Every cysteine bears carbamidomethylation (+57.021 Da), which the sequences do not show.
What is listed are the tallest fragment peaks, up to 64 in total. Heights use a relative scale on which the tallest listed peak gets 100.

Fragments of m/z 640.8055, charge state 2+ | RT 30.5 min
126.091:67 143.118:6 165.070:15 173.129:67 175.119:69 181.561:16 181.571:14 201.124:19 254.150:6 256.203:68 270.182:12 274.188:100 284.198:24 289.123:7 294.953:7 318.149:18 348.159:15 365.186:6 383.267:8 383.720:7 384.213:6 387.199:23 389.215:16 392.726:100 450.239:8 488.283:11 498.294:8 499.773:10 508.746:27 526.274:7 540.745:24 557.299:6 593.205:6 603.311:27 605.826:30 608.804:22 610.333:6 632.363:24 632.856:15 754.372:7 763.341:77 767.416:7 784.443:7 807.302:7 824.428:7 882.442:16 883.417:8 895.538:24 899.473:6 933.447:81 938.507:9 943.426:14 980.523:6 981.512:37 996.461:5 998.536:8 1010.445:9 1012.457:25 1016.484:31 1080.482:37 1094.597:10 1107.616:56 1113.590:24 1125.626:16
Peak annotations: 126.091 imm. K(ac)-NH3; 143.118 imm. K(ac); 173.129 a2; 175.119 y1; 201.124 b2; 274.188 y2; 348.159 b3; 389.215 y3; 488.283 y4; 508.746 y8-CH4SO 2+; 540.745 y8 2+; 593.205 M[+15.9949]K[+42.0106]CD internal; 603.311 y5; 608.804 parent-CH4SO 2+; 763.341 y6; 933.447 y7; 943.426 b8-CH4SO; 1016.484 y8-CH4SO; 1080.482 y8
Peptide candidates: {"SIM[+15.9949]K[+42.0106]CDVDVR": 0.99}
Molecular formula: C51H89N15O19S2; Theoretical neutral mass: 1279.5901 Da; Precursor error: +5.0 ppm; Share of listed intensity explained: 49%; Backbone bonds with an ion: 8 of 9; Protein match: Actin (ACT1, P60010); Organism: Saccharomyces cerevisiae; Neutral mass: 1279.596 Da; Termini: one end was not made by the enzyme

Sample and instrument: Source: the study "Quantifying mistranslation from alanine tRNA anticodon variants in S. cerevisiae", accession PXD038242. The analysed material came from Saccharomyces cerevisiae. Conditions of this sample: material: cells; medium: medium lacking leucine and uracil. The digestion used trypsin. These are HCD spectra acquired on Orbitrap Eclipse.